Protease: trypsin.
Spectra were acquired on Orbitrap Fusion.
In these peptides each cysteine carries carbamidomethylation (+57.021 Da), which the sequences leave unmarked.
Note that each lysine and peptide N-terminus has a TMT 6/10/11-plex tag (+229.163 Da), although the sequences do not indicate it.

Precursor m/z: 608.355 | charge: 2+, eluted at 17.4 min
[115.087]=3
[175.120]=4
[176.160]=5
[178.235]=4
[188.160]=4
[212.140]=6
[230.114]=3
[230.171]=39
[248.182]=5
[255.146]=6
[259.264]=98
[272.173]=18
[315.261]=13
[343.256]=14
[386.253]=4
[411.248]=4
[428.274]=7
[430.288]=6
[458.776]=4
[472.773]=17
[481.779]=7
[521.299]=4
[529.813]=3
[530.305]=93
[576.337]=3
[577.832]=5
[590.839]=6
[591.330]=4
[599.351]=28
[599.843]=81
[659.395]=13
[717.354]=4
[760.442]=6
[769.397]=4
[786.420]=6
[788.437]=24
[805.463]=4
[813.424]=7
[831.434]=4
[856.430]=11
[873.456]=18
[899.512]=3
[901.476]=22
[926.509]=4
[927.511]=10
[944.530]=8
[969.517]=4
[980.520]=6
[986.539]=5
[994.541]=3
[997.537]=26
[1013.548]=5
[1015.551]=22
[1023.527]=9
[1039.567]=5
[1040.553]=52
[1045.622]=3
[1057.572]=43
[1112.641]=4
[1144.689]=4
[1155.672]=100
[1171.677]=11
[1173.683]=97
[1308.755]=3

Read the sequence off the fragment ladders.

With a charge of 2+, the precursor at m/z 608.355 amounts to 1214.695 Da as a neutral molecule.

y series, C-terminal residue first, counted from water plus a proton (19.018):
y1 175.120: +156.102 = R
y2 272.173: +97.053 = P
y3 428.274: +156.101 = R
y? 786.420: +358.146 = a gap (residues unknown)
y? 873.456: +87.036 = S
What remains between the final y ion and the whole peptide (MH+)? 342.25 = L/I with the terminal +229.16

b series | from N-terminus | start H+ (1.007):
b1 343.256: +342.249 = L/I with the terminal +229.16
b2 430.288: +87.032 = S
b? 659.395: +229.107 = a gap that may be Q + T (this step gives no order)
b? 788.437: +129.042 = E
b? 944.530: +156.093 = R
Mass difference, last b ion to MH+ minus H2O: 253.16 = a gap that may be P + R (this step gives no order)

What the steps support is LS<gap 229.107>ERPR; they leave the rest open. Any L could be I.

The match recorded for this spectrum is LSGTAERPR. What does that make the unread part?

229.107 Da is GTA, whose residues add up to 229.106.
Whole peptide: calculated 1214.693 Da, measured 1214.695.

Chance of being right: 99%
Fragment annotation: 175.120 is y1 | 272.173 is y2 | 428.274 is y3 | 786.420 is y7 | 873.456 is y8 | 343.256 is b1 | 430.288 is b2 | 659.395 is b5 | 788.437 is b6 | 944.530 is b7 | 472.773 is b7++ | 521.299 is b8++ | 255.146 is y2-NH3 | 411.248 is y3-NH3 | 769.397 is y7-NH3 | 856.430 is y8-NH3 | 927.511 is b7-NH3 | 315.261 is a1 | 760.442 is a6 | 599.351 is precursor-H2O++ | 599.843 is precursor-NH3++ | 230.114 is internal-GTA | 230.171 is whole tag